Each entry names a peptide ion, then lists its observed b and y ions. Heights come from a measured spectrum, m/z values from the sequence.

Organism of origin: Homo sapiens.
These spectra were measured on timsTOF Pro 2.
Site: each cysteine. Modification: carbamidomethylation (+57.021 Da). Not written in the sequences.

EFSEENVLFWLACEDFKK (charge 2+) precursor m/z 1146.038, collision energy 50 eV
-----
pic 537.30 intensité 37 y(4)
pic 622.24 intensité 56 b(5)
pic 826.38 intensité 100 y(6)
pic 835.35 intensité 44 b(7)
pic 897.41 intensité 90 y(7)
pic 1010.50 intensité 35 y(8)
pic 1281.58 intensité 72 b(10)
pic 1343.65 intensité 15 y(10)
pic 1456.73 intensité 18 y(11)
pic 1669.84 intensité 18 y(13)
-----

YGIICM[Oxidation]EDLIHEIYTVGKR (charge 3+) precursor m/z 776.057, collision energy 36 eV
-----
pic 334.18 intensité 8 b(3)
pic 360.24 intensité 41 y(3)
pic 551.80 intensité 41 y(9)++
pic 560.35 intensité 20 y(5)
pic 681.32 intensité 19 b(11)++
pic 722.40 intensité 20 y(12)++
pic 723.41 intensité 35 y(6)
pic 786.92 intensité 35 y(13)++
pic 836.50 intensité 8 y(7)
pic 860.44 intensité 19 y(14)++
pic 883.91 intensité 46 b(14)++
pic 940.46 intensité 58 y(15)++
pic 965.54 intensité 32 y(8)
pic 997.00 intensité 47 y(16)++
pic 1053.54 intensité 100 y(17)++
pic 1082.05 intensité 27 y(18)++
pic 1102.60 intensité 48 y(9)
pic 1224.56 intensité 8 b(10)
-----

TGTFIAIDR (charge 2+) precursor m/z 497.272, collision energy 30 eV
-----
pic 260.12 intensité 17 b(3)
pic 290.15 intensité 21 y(2)
pic 403.23 intensité 25 y(3)
pic 474.27 intensité 100 y(4)
pic 520.28 intensité 19 b(5)
pic 587.35 intensité 70 y(5)
pic 734.42 intensité 35 y(6)
pic 835.47 intensité 8 y(7)
pic 892.49 intensité 17 y(8)
-----

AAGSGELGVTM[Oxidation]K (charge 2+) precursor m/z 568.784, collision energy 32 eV
-----
pic 395.20 intensité 67 y(3)
pic 494.26 intensité 35 y(4)
pic 551.29 intensité 100 y(5)
pic 664.37 intensité 8 y(6)
pic 850.43 intensité 60 y(8)
pic 937.47 intensité 26 y(9)
pic 994.49 intensité 71 y(10)
-----

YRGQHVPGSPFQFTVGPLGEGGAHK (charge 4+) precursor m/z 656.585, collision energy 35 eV
-----
pic 284.17 intensité 41 y(2)
pic 320.17 intensité 22 b(2)
pic 321.66 intensité 45 b(5)++
pic 355.21 intensité 26 y(3)
pic 371.19 intensité 24 b(6)++
pic 384.70 intensité 30 y(8)++
pic 412.23 intensité 9 y(4)
pic 419.72 intensité 14 b(7)++
pic 433.23 intensité 22 y(9)++
pic 448.23 intensité 9 b(8)++
pic 461.74 intensité 8 y(10)++
pic 469.25 intensité 25 y(5)
pic 491.75 intensité 63 b(9)++
pic 505.25 intensité 35 b(4)
pic 511.27 intensité 26 y(11)++
pic 540.27 intensité 13 b(10)++
pic 598.29 intensité 25 y(6)
pic 613.81 intensité 24 b(11)++
pic 642.31 intensité 37 b(5)
pic 655.32 intensité 57 y(7)
pic 677.84 intensité 37 b(12)++
pic 699.36 intensité 20 y(14)++
pic 741.38 intensité 100 b(6)
pic 751.37 intensité 4 b(13)++
pic 768.40 intensité 29 y(8)
pic 772.90 intensité 10 y(15)++
pic 801.89 intensité 10 b(14)++
pic 821.42 intensité 12 y(16)++
pic 838.43 intensité 4 b(7)
pic 851.43 intensité 36 b(15)++
pic 865.45 intensité 9 y(9)
pic 895.45 intensité 13 b(8)
pic 922.47 intensité 49 y(10)
pic 941.98 intensité 32 y(19)++
pic 982.49 intensité 26 b(9)
pic 1021.54 intensité 20 y(11)
pic 1122.59 intensité 10 y(12)
pic 1226.61 intensité 24 b(11)
pic 1269.66 intensité 5 y(13)
-----

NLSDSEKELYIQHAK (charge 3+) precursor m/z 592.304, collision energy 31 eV
-----
pic 315.17 intensité 19 b(3)
pic 355.21 intensité 51 y(3)
pic 483.27 intensité 82 y(4)
pic 565.32 intensité 69 y(9)++
pic 596.35 intensité 19 y(5)
pic 629.84 intensité 38 y(10)++
pic 673.36 intensité 42 y(11)++
pic 710.85 intensité 79 b(12)++
pic 730.87 intensité 55 y(12)++
pic 759.41 intensité 100 y(6)
pic 774.36 intensité 79 b(7)
pic 774.39 intensité 89 y(13)++
pic 779.38 intensité 52 b(13)++
pic 830.93 intensité 9 y(14)++
pic 872.50 intensité 28 y(7)
pic 1001.54 intensité 26 y(8)
pic 1016.49 intensité 9 b(9)
pic 1129.64 intensité 41 y(9)
-----

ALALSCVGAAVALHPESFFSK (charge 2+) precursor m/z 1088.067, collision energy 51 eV
-----
pic 369.25 intensité 54 b(4)
pic 616.31 intensité 44 b(6)
pic 715.38 intensité 58 b(7)
pic 841.41 intensité 19 y(7)
pic 843.44 intensité 84 b(9)
pic 978.47 intensité 19 y(8)
pic 1261.66 intensité 49 y(11)
pic 1334.72 intensité 100 b(14)
pic 1460.75 intensité 21 y(14)
pic 1559.82 intensité 53 y(15)
pic 1560.82 intensité 72 b(16)
-----

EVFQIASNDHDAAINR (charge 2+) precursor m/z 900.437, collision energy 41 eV
-----
pic 289.16 intensité 24 y(2)
pic 376.19 intensité 25 b(3)
pic 402.25 intensité 35 y(3)
pic 473.28 intensité 46 y(4)
pic 504.25 intensité 81 b(4)
pic 544.32 intensité 32 y(5)
pic 617.33 intensité 19 b(5)
pic 659.35 intensité 44 y(6)
pic 688.37 intensité 19 b(6)
pic 775.40 intensité 11 b(7)
pic 796.41 intensité 24 y(7)
pic 911.43 intensité 100 y(8)
pic 1025.48 intensité 39 y(9)
pic 1112.51 intensité 40 y(10)
pic 1183.55 intensité 40 y(11)
pic 1256.55 intensité 25 b(11)
pic 1296.63 intensité 42 y(12)
pic 1327.59 intensité 20 b(12)
pic 1398.63 intensité 59 b(13)
pic 1424.69 intensité 33 y(13)
pic 1511.71 intensité 17 b(14)
pic 1625.76 intensité 16 b(15)
-----

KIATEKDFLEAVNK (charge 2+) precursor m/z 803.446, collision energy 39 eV
-----
pic 261.16 intensité 12 y(2)
pic 360.22 intensité 56 y(3)
pic 414.27 intensité 12 b(4)
pic 431.26 intensité 45 y(4)
pic 543.31 intensité 24 b(5)
pic 560.30 intensité 11 y(5)
pic 671.41 intensité 70 b(6)
pic 673.39 intensité 13 y(6)
pic 786.44 intensité 53 b(7)
pic 820.46 intensité 100 y(7)
pic 933.50 intensité 11 b(8)
pic 935.48 intensité 52 y(8)
pic 1046.59 intensité 42 b(9)
pic 1063.58 intensité 12 y(9)
pic 1175.63 intensité 24 b(10)
pic 1192.62 intensité 55 y(10)
pic 1246.67 intensité 39 b(11)
pic 1293.67 intensité 62 y(11)
pic 1345.74 intensité 47 b(12)
pic 1364.71 intensité 12 y(12)
pic 1459.78 intensité 47 b(13)
pic 1477.79 intensité 28 y(13)
-----

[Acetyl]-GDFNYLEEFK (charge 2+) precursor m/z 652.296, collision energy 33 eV
-----
pic 423.22 intensité 29 y(3)
pic 476.18 intensité 72 b(4)
pic 552.27 intensité 34 y(4)
pic 639.24 intensité 47 b(5)
pic 665.35 intensité 82 y(5)
pic 828.41 intensité 69 y(6)
pic 942.46 intensité 100 y(7)
pic 1089.53 intensité 38 y(8)
-----

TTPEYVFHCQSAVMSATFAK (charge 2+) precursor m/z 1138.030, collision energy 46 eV
-----
pic 365.22 intensité 100 y(3)
pic 466.27 intensité 18 y(4)
pic 691.33 intensité 75 b(6)
pic 1012.51 intensité 61 y(10)
pic 1140.57 intensité 19 y(11)
pic 1300.60 intensité 91 y(12)
pic 1520.68 intensité 18 b(13)
pic 1584.73 intensité 63 y(14)
-----

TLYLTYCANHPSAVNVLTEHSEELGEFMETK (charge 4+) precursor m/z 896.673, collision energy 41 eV
-----
pic 248.16 intensité 90 y(2)
pic 378.20 intensité 69 b(3)
pic 491.29 intensité 33 b(4)
pic 508.24 intensité 72 y(4)
pic 592.33 intensité 46 b(5)
pic 655.31 intensité 60 y(5)
pic 783.34 intensité 68 y(13)++
pic 939.94 intensité 74 y(16)++
pic 954.46 intensité 100 y(8)
pic 996.96 intensité 75 y(17)++
pic 1074.53 intensité 33 b(19)++
pic 1083.50 intensité 15 y(9)
pic 1125.53 intensité 28 y(20)++
pic 1212.55 intensité 86 y(10)
pic 1299.58 intensité 31 y(11)
pic 1565.68 intensité 58 y(13)
-----